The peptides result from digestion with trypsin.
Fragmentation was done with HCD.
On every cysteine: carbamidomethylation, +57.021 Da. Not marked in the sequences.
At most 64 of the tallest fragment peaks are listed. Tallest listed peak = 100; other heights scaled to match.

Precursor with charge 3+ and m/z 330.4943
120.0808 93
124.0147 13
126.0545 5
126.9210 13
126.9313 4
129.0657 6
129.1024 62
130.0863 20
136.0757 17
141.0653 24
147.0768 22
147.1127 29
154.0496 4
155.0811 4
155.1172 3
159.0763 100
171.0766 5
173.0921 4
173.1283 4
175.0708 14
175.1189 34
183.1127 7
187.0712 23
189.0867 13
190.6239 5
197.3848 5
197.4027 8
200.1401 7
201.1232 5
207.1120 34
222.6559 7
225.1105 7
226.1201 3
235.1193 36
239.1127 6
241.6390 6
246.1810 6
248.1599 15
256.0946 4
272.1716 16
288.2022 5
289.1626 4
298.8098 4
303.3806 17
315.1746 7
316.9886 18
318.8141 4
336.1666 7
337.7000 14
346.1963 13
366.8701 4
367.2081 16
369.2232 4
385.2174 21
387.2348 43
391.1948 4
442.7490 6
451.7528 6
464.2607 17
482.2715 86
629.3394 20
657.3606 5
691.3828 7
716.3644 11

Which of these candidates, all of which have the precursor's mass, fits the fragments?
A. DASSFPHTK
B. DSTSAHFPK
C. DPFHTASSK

Candidate A. The counts of b and y ions that match are 9 for A, 1 for B and 1 for C.

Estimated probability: 0.99
Assigned peaks: 159.08: a2, 120.08: imm. F, 482.27: y4, 129.10: y1-H2O, 235.12: int(PH), 147.11: y1, 187.07: b2, 147.08: int(SS-CO), 385.22: y3, 130.09: y1-NH3, 629.34: y5, 464.26: y4-H2O, 367.21: y3-H2O, 248.16: y2, 175.07: int(SS), 716.36: y6, 315.17: y5++, 336.17: int(PHT), 239.11: int(HT), 241.64: y4++, 256.09: b3-H2O